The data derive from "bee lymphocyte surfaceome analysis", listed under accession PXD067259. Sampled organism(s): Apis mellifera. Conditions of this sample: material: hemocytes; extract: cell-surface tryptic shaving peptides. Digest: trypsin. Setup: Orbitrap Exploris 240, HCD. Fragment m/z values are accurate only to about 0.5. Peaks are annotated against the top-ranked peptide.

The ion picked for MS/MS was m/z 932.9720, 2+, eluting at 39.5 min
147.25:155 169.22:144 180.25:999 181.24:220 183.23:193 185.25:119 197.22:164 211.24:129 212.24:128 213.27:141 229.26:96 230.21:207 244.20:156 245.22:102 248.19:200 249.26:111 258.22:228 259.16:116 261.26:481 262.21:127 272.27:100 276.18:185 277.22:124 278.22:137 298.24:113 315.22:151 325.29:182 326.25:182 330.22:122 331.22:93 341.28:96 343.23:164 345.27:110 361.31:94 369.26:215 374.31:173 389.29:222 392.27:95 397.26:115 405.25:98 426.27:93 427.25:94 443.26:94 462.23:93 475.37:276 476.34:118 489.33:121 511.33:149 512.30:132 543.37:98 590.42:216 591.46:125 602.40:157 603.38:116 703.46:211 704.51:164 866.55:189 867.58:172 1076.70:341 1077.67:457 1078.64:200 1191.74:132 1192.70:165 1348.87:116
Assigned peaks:
147.25,y1 +K
248.19,y2 +T
475.37,y4 +NL
590.42,y5 +D
703.46,y6 +L
866.55,y7 +Y
1076.70,y9 +PI
1191.74,y10 +D
261.26,b2 +LM[+15.9949]
389.29,b3 +Q
230.21,y2-H2O
361.31,y3 or a3
476.34,y4 isotope
Call: LM[+15.9949]QEGVDPIYLDNLTK
Conf.: 99%
Next best: n/a
Theoretical neutral mass: 1863.9288 Da
Share of listed intensity explained: 26%
Bonds covered: 10 of 15
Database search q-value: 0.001
Species: Apis mellifera
Measured neutral mass: 1863.929 Da
Residues whose order the peaks leave open: L1-M2, E4-V6, P8-I9, N13-L14